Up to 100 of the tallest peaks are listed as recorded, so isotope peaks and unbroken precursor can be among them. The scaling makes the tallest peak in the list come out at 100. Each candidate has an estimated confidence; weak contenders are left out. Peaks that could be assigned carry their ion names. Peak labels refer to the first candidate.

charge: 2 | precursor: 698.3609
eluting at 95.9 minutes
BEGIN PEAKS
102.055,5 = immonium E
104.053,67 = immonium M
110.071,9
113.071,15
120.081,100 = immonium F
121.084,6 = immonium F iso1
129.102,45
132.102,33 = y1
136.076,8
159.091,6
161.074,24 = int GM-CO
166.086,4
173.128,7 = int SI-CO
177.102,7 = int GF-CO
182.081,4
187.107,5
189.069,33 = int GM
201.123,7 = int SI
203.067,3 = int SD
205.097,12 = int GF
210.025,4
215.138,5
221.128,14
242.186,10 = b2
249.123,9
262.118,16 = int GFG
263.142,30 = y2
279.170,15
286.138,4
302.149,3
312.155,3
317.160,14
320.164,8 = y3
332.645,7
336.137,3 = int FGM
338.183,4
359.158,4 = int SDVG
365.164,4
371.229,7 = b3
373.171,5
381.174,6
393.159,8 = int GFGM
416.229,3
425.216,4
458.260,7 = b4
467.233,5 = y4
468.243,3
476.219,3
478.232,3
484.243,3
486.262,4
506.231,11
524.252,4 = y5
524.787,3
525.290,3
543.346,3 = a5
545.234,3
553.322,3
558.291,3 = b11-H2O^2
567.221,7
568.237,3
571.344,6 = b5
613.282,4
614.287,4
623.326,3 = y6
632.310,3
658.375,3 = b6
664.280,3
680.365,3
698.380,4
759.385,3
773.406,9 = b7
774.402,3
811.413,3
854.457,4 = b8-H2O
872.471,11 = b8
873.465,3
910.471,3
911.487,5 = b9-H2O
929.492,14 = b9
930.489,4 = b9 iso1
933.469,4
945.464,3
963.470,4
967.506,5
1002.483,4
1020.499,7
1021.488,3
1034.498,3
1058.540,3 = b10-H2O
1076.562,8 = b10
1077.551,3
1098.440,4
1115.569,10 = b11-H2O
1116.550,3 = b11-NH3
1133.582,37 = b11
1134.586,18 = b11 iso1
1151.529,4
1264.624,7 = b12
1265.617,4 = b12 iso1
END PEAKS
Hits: {"LKESISDVGFGML": "98%"}
Modifications: none | Theoretical neutral mass: 1394.7116 Da | Bond coverage: 11 of 12 | Protein match: Alkyldihydroxyacetonephosphate synthase, peroxisomal (AGPS, O00116) | Measured neutral mass: 1394.707 Da

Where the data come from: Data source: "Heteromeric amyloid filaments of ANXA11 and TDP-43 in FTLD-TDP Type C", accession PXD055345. Source species: Homo sapiens. Sample details: material: prefrontal cortex, sarkosyl-insoluble filament extract; clinical group: FTLD-TDP type C; extract: sarkosyl-insoluble, chymotrypsin digest; fraction: 1. Cleaved with chymotrypsin. The peptide ions were fragmented by HCD; the mass spectrometer was Q Exactive Plus.